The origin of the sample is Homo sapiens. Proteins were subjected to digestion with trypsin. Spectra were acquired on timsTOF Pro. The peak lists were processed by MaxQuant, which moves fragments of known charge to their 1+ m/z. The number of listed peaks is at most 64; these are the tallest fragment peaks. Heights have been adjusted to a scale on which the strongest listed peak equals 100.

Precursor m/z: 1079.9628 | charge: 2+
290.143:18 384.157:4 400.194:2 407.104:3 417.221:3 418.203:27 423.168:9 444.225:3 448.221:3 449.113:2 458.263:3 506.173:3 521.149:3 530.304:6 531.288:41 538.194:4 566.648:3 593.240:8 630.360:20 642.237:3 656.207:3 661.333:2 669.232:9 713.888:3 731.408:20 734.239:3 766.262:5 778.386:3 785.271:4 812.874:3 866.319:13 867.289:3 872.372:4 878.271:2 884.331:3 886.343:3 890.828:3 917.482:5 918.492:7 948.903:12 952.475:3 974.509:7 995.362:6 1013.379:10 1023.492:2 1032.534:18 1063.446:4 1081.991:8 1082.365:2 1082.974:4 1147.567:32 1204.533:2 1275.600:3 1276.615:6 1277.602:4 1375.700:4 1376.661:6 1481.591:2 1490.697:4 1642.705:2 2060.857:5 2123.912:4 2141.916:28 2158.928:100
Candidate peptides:
1. VYC[Carbamidomethyl]DMNTEN[Deamidated]GGWTVIQN[Deamidated]R | moderate
2. VYC[Carbamidomethyl]DMNTEN[Deamidated]GGWTVIQNR[Deamidated] | very weak
3. VYC[Carbamidomethyl]DMNTEN[Deamidated]GGWTVIQ[Deamidated]NR | very weak
Organism: Homo sapiens
Precursor neutral mass: 2157.911 Da
Assignments for the first candidate: {"y2": 290.143, "y3-H2O": 400.194, "internal C[Carbamidomethyl]DM": 407.104, "y3": 418.203, "b3": 423.168, "internal GWTV": 444.225, "internal C[Carbamidomethyl]DMN": 521.149, "y4": 531.288, "b4": 538.194, "y5": 630.360, "b5": 669.232, "y6": 731.408, "b6-NH3": 766.262, "b7-H2O": 866.319, "b7-NH3": 867.289, "b7": 884.331, "y7": 917.482, "y16^2": 948.903, "y8": 974.509, "b8-H2O": 995.362, "b8": 1013.379, "y11": 1275.600, "y12": 1376.661, "y13": 1490.697, "p": 2158.928}